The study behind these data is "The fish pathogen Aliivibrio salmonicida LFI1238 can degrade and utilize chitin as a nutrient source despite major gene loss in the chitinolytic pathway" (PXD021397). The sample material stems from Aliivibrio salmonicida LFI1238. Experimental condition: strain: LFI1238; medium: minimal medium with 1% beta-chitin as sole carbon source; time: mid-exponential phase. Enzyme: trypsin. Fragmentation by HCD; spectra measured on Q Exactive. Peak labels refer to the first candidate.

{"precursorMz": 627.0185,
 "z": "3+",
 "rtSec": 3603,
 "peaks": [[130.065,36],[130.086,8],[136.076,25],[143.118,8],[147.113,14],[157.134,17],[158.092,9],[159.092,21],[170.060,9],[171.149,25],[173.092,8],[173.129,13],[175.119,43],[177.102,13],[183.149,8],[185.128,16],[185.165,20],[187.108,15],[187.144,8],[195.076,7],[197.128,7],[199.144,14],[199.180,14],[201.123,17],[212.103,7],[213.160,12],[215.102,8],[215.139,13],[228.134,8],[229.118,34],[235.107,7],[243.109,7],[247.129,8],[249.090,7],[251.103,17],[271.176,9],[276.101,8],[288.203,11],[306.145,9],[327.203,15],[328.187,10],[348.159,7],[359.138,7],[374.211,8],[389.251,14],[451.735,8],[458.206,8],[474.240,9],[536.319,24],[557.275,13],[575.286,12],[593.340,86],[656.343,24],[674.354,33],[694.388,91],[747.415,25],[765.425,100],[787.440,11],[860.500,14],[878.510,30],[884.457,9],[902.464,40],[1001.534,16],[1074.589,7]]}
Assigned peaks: 157.134 [internal LA-CO]; 158.092 [y1-NH3]; 171.149 [a2]; 173.092 [internal AT]; 173.129 [internal TV-CO]; 175.119 [y1]; 185.128 [internal LA]; 185.165 [internal VI-CO]; 187.108 [internal DV-CO]; 187.144 [internal TL-CO]; 197.128 [internal TL-H2O]; 199.144 [b2]; 201.123 [internal TV]; 213.160 [internal VI]; 215.102 [internal DV]; 215.139 [internal TL]; 228.134 [internal VQ]; 229.118 [internal ID]; 249.090 [internal M(+15.99)T]; 271.176 [y2-NH3]; 276.101 [internal QM(+15.99)]; 288.203 [y2]; 306.145 [internal TGF]; 327.203 [b3]; 328.187 [internal VID]; 348.159 [internal M(+15.99)TV]; 374.211 [y7-H2O(2+)]; 389.251 [y3]; 474.240 [b4]; 536.319 [y4]; 557.275 [b5-H2O]; 575.286 [b5]; 593.340 [y5]; 656.343 [b6-H2O]; 674.354 [b6]; 694.388 [y6]; 747.415 [y7-H2O]; 765.425 [y7]; 787.440 [b7]; 860.500 [y8-H2O]; 878.510 [y8]; 884.457 [b8-H2O]; 902.464 [b8]; 1001.534 [b9]; 1074.589 [y10-H2O]
Proposed peptides:
#1 VVQM(+15.99)TVIDVLATGFTLR (confident, 99%)
PTMs: oxidation on M4 | Calculated mass: 1878.0285 Da | Matched intensity: 80% | Protein: HTH-type transcriptional regulator HexR (hexR, B6EHQ5) | Taxon: Aliivibrio salmonicida | Precursor neutral mass: 1878.034 Da